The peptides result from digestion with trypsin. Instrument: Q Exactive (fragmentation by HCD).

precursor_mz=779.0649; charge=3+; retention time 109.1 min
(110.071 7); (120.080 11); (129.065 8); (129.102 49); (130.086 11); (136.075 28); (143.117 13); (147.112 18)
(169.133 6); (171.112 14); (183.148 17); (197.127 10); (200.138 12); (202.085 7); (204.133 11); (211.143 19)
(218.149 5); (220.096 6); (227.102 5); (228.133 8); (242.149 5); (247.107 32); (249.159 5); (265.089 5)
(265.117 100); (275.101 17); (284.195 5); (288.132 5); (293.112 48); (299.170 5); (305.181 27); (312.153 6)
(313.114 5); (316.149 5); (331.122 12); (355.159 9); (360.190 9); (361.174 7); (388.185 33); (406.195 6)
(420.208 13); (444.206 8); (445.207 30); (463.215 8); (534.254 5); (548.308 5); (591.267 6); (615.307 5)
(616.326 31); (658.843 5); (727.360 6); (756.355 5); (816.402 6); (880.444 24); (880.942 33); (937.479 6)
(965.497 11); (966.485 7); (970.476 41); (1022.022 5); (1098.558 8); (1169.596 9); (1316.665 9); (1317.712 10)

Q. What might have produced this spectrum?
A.
1) EYLGLGASDIFAKPEQPVDTGK | firm, 99%

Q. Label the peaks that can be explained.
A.
* 265.117 = a2
* 129.102 = y1-H2O
* 293.112 = b2
* 970.476 = y9
* 880.942 = y17(2+) 13C
* 388.185 = b3-H2O
* 616.326 = y6
* 445.207 = b4-H2O
* 136.075 = Y immonium
* 305.181 = y3
* 880.444 = y17(2+)
* 147.112 = y1
* 275.101 = b2-H2O
* 171.112 = internal LG
* 420.208 = y4
* 143.117 = internal LG-CO
* 200.138 = internal AK
* 331.122 = internal GASD
* 965.497 = y19(2+)
* 130.086 = y1-NH3
* 204.133 = y2
* 120.080 = F immonium
* 197.127 = internal PV
* 1169.596 = y11
* 355.159 = internal PEQ
* 1316.665 = y12
* 463.215 = b4
* 129.065 = internal GA
* 228.133 = internal GLG
* 1098.558 = y10
* 816.402 = y15(2+)
* 169.133 = internal PV-CO
* 727.360 = y7-NH3
* 312.153 = internal PVD
* 406.195 = b3
* 242.149 = internal LGA
* 299.170 = internal GLGA
* 316.149 = internal SDI
* 658.843 = y12(2+)
* 284.195 = internal LGL
* 1022.022 = y20(2+)
* 615.307 = b6-H2O
* 227.102 = internal PE

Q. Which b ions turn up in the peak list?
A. b2, b3 and b4.

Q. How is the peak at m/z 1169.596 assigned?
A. The ion observed at m/z 1169.596 is y11. It represents the last 11 residues (AKPEQPVDTGK), charge 1+.

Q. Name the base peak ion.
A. The peak at m/z 265.117 is the ion a2, which here means the first 2 residues (EY), charge 1+, minus CO.

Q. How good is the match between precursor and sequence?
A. The calculated m/z is 779.0654, so the error is -0.6 ppm.